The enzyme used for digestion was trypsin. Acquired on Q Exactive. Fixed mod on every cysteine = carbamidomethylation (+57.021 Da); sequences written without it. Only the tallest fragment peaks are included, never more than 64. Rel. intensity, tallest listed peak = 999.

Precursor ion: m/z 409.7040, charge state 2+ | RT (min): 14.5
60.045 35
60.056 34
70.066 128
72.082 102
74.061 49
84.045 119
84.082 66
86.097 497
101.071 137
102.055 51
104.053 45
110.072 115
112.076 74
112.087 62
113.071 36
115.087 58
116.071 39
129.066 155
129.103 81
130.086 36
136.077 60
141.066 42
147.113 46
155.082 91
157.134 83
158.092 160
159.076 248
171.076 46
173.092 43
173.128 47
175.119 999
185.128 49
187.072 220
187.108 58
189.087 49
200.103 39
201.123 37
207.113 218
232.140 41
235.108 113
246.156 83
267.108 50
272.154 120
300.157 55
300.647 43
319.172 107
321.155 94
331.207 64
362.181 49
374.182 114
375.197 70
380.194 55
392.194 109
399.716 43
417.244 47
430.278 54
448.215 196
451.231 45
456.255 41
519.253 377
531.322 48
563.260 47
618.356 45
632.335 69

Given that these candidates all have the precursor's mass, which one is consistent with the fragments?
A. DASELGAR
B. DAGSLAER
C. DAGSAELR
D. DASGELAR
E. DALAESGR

E

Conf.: secure, 99%
Fragment ions: 175.119 (y1), 86.097 (imm(L/I)), 519.253 (y5), 159.076 (a2), 187.072 (b2), 448.215 (y4), 158.092 (y1-NH3), 84.045 (imm(E-H2O)), 319.172 (y3), 157.134 (int. AL-CO), 632.335 (y6), 112.087 (imm(R-NH3)), 300.157 (b3), 102.055 (imm(E)), 185.128 (int. AL), 232.140 (y2), 60.045 (imm(S))
Probable co-eluting peptide: HELASQGMEAR, 3+, precursor 410.19. Ions: 246.156 (y2), 267.108 (b2), 375.197 (y3), 380.194 (b3), 451.231 (b4), 563.260 (y5)